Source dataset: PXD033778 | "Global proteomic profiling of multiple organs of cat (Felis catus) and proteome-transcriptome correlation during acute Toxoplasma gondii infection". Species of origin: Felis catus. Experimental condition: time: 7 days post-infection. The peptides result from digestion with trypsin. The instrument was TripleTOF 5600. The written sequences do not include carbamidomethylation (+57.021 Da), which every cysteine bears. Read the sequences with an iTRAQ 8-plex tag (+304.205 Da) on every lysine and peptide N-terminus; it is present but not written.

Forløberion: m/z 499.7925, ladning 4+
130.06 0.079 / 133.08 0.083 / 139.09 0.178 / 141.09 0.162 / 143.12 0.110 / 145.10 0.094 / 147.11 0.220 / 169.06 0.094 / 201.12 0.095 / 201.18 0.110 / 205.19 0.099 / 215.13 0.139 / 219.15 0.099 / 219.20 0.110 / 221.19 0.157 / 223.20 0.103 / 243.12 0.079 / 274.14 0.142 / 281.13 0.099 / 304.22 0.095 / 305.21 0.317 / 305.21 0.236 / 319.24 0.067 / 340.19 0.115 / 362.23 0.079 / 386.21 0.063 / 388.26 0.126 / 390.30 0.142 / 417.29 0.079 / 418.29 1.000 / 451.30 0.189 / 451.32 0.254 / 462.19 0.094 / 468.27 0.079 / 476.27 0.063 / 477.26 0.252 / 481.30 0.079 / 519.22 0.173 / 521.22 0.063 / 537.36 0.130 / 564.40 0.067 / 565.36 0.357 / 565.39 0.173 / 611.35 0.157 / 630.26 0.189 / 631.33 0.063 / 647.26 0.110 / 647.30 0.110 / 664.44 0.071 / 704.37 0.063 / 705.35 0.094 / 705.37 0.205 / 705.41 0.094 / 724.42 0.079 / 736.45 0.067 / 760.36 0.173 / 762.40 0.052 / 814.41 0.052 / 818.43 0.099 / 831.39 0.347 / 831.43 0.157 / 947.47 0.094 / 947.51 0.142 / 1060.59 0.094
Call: GDLDLELVLLCK
Certainty: high
Modified residues: only the fixed ones; Formula: C75[13C]14H154N20[15N]2O26S; Intensity explained: 16%; Backbone bonds with an ion: 7 of 11; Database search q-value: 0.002; Protein: Interleukin enhancer binding factor 3 (ILF3, A0ABI7Y749); Protein positions: 106-117; Organism: Felis catus
Fragment annotation: 305.21 = intact tag, 451.32 = y(1), 477.26 = b(2), 611.35 = y(2), 705.37 = b(4), 724.42 = y(3), 947.51 = b(6), 1060.59 = b(7)